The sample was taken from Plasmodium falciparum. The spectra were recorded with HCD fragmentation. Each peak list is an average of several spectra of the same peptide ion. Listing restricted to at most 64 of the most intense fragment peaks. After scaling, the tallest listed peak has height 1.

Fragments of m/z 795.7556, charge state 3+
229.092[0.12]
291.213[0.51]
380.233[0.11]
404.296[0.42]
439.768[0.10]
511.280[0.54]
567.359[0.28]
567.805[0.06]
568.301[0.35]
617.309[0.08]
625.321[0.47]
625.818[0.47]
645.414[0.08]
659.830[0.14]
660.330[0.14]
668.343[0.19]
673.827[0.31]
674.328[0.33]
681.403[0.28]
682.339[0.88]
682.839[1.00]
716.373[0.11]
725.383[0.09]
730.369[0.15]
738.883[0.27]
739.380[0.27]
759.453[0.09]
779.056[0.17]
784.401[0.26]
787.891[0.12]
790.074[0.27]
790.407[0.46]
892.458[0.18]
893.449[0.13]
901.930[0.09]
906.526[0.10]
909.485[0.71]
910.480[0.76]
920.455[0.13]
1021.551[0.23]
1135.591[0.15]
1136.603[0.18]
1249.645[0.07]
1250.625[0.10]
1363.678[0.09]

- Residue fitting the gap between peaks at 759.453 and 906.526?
  The difference is 147.073, which corresponds to phenylalanine (F), residue mass 147.068.

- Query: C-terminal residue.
  K = lysine.

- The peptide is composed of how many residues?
  Its length is 16 residues.

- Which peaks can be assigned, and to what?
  {"y1 +K(+144.10)": 291.213, "y2 +L": 404.296, "y3 +Y": 567.359, "y4 +N": 681.403, "y6 +NN": 909.485, "y8 +NI": 1136.603, "b3 +(+144.10)-K(+144.10)VE": 645.414, "b4 +N": 759.453, "b4++": 380.233, "b5 +F": 906.526, "b6 +D": 1021.551, "b6++": 511.280, "b7 +N": 1135.591, "b7++": 568.301, "b8 +N": 1249.645, "b8++": 625.321, "b9 +N": 1363.678, "b9++": 682.339, "b10++ +I": 738.883, "y6-NH3": 892.458, "y9-NH3++": 617.309, "b9-NH3++": 673.827, "b10-NH3++": 730.369, "parent-NH3+++": 790.074, "int(NN)": 229.092, "b8++ isotope": 625.818, "b9-NH3++ isotope": 674.328, "b9++ isotope": 682.839, "b10++ isotope": 739.380, "parent-NH3+++ isotope": 790.407, "y6-NH3 isotope": 893.449, "y6 isotope": 910.480}

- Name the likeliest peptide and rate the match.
  (+144.10)-K(+144.10)VENFDNNNINNNYLK(+144.10)
Posterior probability: 0.99